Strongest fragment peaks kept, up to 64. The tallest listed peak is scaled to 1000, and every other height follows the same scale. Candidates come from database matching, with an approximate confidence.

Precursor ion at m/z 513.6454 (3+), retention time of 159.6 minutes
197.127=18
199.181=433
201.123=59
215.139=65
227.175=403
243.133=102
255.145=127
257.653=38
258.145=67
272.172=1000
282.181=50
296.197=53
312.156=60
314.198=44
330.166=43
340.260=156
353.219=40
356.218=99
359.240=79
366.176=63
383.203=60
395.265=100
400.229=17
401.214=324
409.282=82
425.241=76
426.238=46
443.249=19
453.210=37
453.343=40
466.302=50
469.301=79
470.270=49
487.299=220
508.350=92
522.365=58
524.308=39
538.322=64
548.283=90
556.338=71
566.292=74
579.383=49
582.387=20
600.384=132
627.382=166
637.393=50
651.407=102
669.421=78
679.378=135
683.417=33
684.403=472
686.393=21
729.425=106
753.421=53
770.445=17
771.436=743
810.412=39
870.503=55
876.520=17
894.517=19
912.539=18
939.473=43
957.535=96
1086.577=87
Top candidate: LLLLESVSGLLQ[Deamidated]PR (secure, 99%)
Modified residues: deamidation on Q12; Calculated mass: 1537.9079 Da; Observed mass: 1537.914 Da
Peak identities: 272.172 y2+, 401.214 y3+, 257.653 y4++, 627.382 y5+, 314.198 y5++, 684.403 y6+, 771.436 y7+, 870.503 y8+, 957.535 y9+, 1086.577 y10+, 227.175 b2+, 340.260 b3+, 453.343 b4+, 582.387 b5+, 669.421 b6+, 912.539 b9+, 255.145 y2-NH3+, 383.203 y3-H2O+, 753.421 y7-H2O+, 470.270 y9-H2O++, 651.407 b6-H2O+, 199.181 a2+, 215.139 internal-LE-CO, 243.133 internal-LE, 258.145 internal-SGL, 312.156 internal-LES-H2O, 330.166 internal-LES, 356.218 internal-LLE, 443.249 internal-LLES, 469.301 internal-LLLE

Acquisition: Sample origin: Homo sapiens. Recorded for this sample: run type: fraction series; material: cell lysate tryptic digest; method: 2D SCX-RP UHPLC-MS/MS, long gradients; fraction: SCX 50 mM salt step. For digestion, trypsin was used. Fragmentation used: HCD.